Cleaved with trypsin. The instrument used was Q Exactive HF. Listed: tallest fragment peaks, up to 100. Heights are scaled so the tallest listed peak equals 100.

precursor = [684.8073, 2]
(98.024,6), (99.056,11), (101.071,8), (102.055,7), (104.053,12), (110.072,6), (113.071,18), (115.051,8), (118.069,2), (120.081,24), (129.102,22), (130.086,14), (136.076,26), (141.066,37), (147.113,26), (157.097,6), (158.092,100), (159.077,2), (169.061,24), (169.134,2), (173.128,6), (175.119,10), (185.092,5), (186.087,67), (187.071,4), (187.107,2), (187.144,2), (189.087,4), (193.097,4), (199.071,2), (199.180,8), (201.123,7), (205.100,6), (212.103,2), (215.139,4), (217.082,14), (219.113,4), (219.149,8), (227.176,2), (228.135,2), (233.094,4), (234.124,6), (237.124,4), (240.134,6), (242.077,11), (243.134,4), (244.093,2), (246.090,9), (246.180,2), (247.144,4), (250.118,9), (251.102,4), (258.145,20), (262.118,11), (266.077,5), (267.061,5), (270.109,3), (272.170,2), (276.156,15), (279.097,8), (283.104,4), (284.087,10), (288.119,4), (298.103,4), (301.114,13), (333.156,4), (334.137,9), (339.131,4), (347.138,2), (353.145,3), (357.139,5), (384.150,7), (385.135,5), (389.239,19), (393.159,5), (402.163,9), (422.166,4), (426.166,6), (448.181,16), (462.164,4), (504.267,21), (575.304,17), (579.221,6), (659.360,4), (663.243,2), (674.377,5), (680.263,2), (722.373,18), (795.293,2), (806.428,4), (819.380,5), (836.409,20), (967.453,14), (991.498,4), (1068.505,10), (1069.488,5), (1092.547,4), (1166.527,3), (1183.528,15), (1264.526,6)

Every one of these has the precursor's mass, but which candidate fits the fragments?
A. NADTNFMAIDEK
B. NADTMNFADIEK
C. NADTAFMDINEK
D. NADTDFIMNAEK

Answer: B
Count the b and y ions that match: 10 for A, 13 for B, 8 for C and 8 for D.

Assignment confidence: very high, 99%
What each peak is: 102.055 -> imm E, 104.053 -> imm M, 120.081 -> imm F, 129.102 -> y1-H2O, 130.086 -> y1-NH3, 147.113 -> y1, 158.092 -> a2, 159.077 -> int. AD-CO, 169.061 -> b2-NH3, 186.087 -> b2, 187.071 -> int. AD, 189.087 -> int. DT-CO, 199.071 -> int. DT-H2O, 205.100 -> int. TM-CO, 215.139 -> int. IE-CO, 217.082 -> int. DT, 219.113 -> int. FA, 233.094 -> int. TM, 234.124 -> int. NF-CO, 243.134 -> int. IE, 246.090 -> int. MN, 258.145 -> y2-H2O, 262.118 -> int. NF, 270.109 -> int. ADT-H2O, 276.156 -> y2, 283.104 -> b3-H2O, 284.087 -> b3-NH3, 288.119 -> int. ADT, 301.114 -> b3, 333.156 -> int. NFA, 334.137 -> int. FAD, 347.138 -> int. TMN, 384.150 -> b4-H2O, 385.135 -> b4-NH3, 389.239 -> y3, 393.159 -> int. MNF, 402.163 -> b4, 448.181 -> int. NFAD, 462.164 -> int. DTMN, 504.267 -> y4, 575.304 -> y5, 722.373 -> y6, 836.409 -> y7, 967.453 -> y8, 1068.505 -> y9, 1183.528 -> y10